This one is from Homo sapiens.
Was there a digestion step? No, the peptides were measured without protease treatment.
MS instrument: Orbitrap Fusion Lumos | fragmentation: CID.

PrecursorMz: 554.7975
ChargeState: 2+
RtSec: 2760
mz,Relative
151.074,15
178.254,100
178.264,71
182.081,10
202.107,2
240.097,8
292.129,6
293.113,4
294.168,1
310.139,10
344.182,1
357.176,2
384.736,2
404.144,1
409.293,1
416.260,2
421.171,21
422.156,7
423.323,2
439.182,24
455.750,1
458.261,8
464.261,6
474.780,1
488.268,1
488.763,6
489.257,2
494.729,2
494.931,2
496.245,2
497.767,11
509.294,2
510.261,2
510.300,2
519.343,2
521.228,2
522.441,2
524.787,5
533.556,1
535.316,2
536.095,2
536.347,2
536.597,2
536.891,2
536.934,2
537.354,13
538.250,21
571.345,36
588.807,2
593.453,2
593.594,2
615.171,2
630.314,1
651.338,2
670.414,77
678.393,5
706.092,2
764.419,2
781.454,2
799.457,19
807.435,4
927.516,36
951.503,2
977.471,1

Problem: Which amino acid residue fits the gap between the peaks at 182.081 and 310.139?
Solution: Measured gap 128.058 versus residue mass 128.059: a match to glutamine (Q).

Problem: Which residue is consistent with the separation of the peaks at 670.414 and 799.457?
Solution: The observed gap, 129.043, agrees with the residue mass of glutamate (E), 129.043.

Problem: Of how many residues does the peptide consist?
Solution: 9 residues in total.

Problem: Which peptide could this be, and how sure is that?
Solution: KSELLVEQY (99%)

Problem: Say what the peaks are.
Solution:
y1	182.081
y2-H2O	292.129
y2-NH3	293.113
y2	310.139
internal VEQ	357.176
y3-H2O	421.171
y3-NH3	422.156
y3	439.182
b8-NH3 2+	455.750
b4	458.261
b8 2+	464.261
y4-NH3	521.228
y4	538.250
b5	571.345
y5	651.338
b6	670.414
y6	764.419
b7	799.457
b8	927.516

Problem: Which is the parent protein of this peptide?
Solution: Perilipin-2 (PLIN2, Q99541), residues 182 to 190.

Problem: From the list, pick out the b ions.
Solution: b4, b5, b6, b7 and b8.